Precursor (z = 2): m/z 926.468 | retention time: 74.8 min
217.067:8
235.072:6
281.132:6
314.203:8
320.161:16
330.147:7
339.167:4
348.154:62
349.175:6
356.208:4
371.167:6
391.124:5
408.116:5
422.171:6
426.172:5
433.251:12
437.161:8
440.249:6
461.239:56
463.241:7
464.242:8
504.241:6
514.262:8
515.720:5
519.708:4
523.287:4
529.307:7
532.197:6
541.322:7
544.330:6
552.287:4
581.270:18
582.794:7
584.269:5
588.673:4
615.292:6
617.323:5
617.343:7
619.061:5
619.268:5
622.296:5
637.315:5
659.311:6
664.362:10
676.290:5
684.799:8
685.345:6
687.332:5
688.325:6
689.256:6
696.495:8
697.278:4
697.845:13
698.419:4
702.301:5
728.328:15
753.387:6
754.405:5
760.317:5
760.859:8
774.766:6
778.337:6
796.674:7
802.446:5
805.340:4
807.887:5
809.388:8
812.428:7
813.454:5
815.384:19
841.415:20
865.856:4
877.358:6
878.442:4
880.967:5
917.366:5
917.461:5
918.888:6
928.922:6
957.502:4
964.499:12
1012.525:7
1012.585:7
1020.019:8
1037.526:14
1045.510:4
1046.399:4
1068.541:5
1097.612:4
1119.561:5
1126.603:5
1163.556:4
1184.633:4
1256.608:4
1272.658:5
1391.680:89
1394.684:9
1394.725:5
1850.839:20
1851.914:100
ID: M(+15.99)SIIPQEPVLFTGTM(+15.99)R
Certainty: fairly confident, 90%
Molecular formula: C81H134N20O25S2; Theoretical neutral mass: 1850.9270 Da; Backbone bonds with an ion: 7 of 15; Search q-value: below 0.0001; From protein: Multidrug resistance-associated protein 4 (LOC515333, G3MW12); Protein positions: 1080-1095; Species: Bos taurus; Order taken from the database: M1-S2, P5-E7, P8-V9, T12-R16
Marked peaks: [(1851.914, "parent"), (1391.680, "y12"), (348.154, "b3"), (461.239, "b4"), (841.415, "y7"), (815.384, "b7"), (581.270, "y5"), (320.161, "a3"), (728.328, "y6"), (1037.526, "y9"), (664.362, "PQEPVL internal"), (314.203, "SII internal"), (330.147, "b3-H2O"), (235.072, "b2"), (917.461, "parent-H2O++"), (687.332, "y12-H2O++")]

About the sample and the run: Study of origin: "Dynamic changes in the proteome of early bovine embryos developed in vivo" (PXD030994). Origin (species): Bos taurus. Sample conditions: strain: Holstein (donor dams); material: pooled embryos; setting: developed in vivo; time: blastocyst. The digest was prepared with trypsin. Mass spectrometer used: timsTOF Pro.